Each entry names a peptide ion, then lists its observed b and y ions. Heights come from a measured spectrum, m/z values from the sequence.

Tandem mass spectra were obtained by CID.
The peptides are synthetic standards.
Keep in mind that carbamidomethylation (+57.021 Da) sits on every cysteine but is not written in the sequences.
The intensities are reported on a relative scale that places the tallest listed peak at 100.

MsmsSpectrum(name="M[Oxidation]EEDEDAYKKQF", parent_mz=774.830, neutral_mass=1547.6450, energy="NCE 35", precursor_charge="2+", peaks=[
    (277.09, 30, "b2"),
    (294.14, 7, "y2"),
    (406.13, 17, "b3"),
    (422.24, 50, "y3"),
    (514.76, 12, "y8^2+"),
    (521.15, 25, "b4"),
    (550.33, 32, "y4"),
    (572.27, 8, "y9^2+"),
    (628.26, 22, "b10^2+"),
    (636.79, 50, "y10^2+"),
    (650.20, 3, "b5"),
    (692.29, 100, "b11^2+"),
    (701.31, 26, "y11^2+"),
    (713.40, 36, "y5"),
    (765.22, 26, "b6"),
    (784.44, 35, "y6"),
    (836.26, 14, "b7"),
    (899.46, 20, "y7"),
    (999.32, 13, "b8"),
    (1028.50, 40, "y8"),
    (1127.42, 2, "b9"),
    (1143.53, 9, "y9"),
    (1255.51, 56, "b10"),
    (1272.57, 11, "y10"),
    (1383.57, 1, "b11")
])

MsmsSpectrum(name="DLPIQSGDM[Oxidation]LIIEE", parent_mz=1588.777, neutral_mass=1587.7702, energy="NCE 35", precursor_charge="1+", peaks=[
    (503.27, 1, "y4"),
    (567.31, 2, "b5"),
    (616.36, 1, "y5"),
    (654.35, 1, "b6"),
    (711.37, 2, "b7"),
    (763.39, 3, "y6"),
    (826.39, 2, "b8"),
    (878.42, 1, "y7"),
    (935.44, 3, "y8"),
    (973.43, 7, "b9"),
    (1022.47, 14, "y9"),
    (1086.51, 29, "b10"),
    (1150.53, 11, "y10"),
    (1199.60, 100, "b11"),
    (1263.61, 1, "y11"),
    (1312.68, 77, "b12"),
    (1360.67, 57, "y12"),
    (1441.72, 59, "b13"),
    (1473.75, 4, "y13")
])

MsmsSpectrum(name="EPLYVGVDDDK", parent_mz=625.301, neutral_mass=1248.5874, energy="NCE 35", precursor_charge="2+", peaks=[
    (227.10, 1, "b2"),
    (262.14, 3, "y2"),
    (296.13, 1, "y5^2+"),
    (340.19, 1, "b3"),
    (374.18, 1, "y7^2+"),
    (377.17, 2, "y3"),
    (455.71, 1, "y8^2+"),
    (492.19, 21, "y4"),
    (503.25, 1, "b4"),
    (512.25, 7, "y9^2+"),
    (560.78, 2, "y10^2+"),
    (591.26, 4, "y5"),
    (602.32, 3, "b5"),
    (648.28, 100, "y6"),
    (659.34, 1, "b6"),
    (747.35, 49, "y7"),
    (758.41, 1, "b7"),
    (873.44, 1, "b8"),
    (910.42, 11, "y8"),
    (988.46, 2, "b9"),
    (1023.50, 2, "y9"),
    (1103.49, 1, "b10"),
    (1120.55, 1, "y10")
])